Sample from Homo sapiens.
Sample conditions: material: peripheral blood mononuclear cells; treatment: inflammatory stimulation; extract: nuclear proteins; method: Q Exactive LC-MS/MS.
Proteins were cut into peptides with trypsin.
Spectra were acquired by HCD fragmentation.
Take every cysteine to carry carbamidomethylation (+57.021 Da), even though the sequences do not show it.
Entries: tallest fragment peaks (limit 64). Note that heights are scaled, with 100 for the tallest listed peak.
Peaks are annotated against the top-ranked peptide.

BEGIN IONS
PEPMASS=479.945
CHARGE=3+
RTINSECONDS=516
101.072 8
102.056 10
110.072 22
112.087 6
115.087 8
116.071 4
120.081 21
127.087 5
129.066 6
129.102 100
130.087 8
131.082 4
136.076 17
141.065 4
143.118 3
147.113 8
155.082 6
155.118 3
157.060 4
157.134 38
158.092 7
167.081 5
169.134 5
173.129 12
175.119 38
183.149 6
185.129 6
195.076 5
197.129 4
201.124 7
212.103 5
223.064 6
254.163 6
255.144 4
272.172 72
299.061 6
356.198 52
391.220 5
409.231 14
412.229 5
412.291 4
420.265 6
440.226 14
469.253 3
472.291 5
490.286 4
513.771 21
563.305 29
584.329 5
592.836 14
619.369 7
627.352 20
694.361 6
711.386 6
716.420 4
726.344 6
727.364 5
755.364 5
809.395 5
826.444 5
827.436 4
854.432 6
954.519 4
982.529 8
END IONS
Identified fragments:
ion	m/z
imm E	102.056
imm R-NH3	112.087
GP-CO internal	127.087
GP internal	155.082
a2	157.134
y1-NH3	158.092
VT-CO internal	173.129
y1	175.119
b2	185.129
VT internal	201.124
y2-H2O	254.163
y2-NH3	255.144
y2	272.172
y6(2+)	356.198
b4	412.291
GPRE internal	440.226
y9(2+)	513.771
y10(2+)	563.305
y11(2+)	627.352
y6-NH3	694.361
y6	711.386
y7-NH3	809.395
Match: AIKVTVDGPREPR 99%
Modifications: none | Molecular formula: C62H108N20O19 | Intensity explained: 50% | Cleavages seen: 6 of 12 | Measured neutral mass: 1436.813 Da | Order taken from the database: A1-I2, T5-D7, G8-E11